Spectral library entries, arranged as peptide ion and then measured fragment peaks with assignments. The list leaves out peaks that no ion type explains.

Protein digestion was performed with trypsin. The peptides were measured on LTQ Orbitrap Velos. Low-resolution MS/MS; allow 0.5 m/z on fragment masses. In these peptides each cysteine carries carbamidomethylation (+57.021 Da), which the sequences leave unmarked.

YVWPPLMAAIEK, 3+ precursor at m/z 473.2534
235.13	15	a2
263.11	16	b2
331.82	31	y6²⁺
389.29	20	y3
444.33	25	b7²⁺
449.28	7	b3
460.30	36	y4
485.40	10	y9²⁺
515.41	13	b9²⁺
531.35	72	y5
532.34	13	y5 iso1
546.29	20	b4
578.44	67	y10²⁺
643.36	48	b5
662.36	100	y6
663.36	27	y6 iso1
756.39	58	b6
757.43	21	b6 iso1
775.46	7	y7
Conf.: very high

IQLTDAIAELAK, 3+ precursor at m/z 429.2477
201.11	4	y2-NH3
218.12	3	y2
266.22	12	y5²⁺
322.77	19	y6²⁺
331.20	4	y3
355.24	16	b3
358.27	6	y7²⁺
369.25	58	b7-H2O²⁺
378.24	39	b7²⁺
413.55	15	b8²⁺
460.26	15	y4
531.28	100	y5
532.29	22	y5 iso1
571.28	8	b5
572.32	3	b5 iso1
642.29	60	b6
643.32	17	b6 iso1
755.37	7	b7
756.40	3	b7 iso1
Conf.: very high

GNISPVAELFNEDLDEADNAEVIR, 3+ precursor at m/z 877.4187
387.31	30	y3
516.38	48	y4
587.42	36	y5
639.40	32	b7
701.46	42	y6
768.46	88	b8
769.44	37	b8 iso1
816.47	100	y7
817.50	43	y7 iso1
887.49	60	y8
888.46	28	y8 iso1
996.72	39	y17²⁺
1016.56	47	y9
1028.56	51	b10
1029.55	41	b10 iso1
1122.62	36	b21²⁺
1172.22	83	b22²⁺
1228.76	93	b23²⁺
Conf.: very high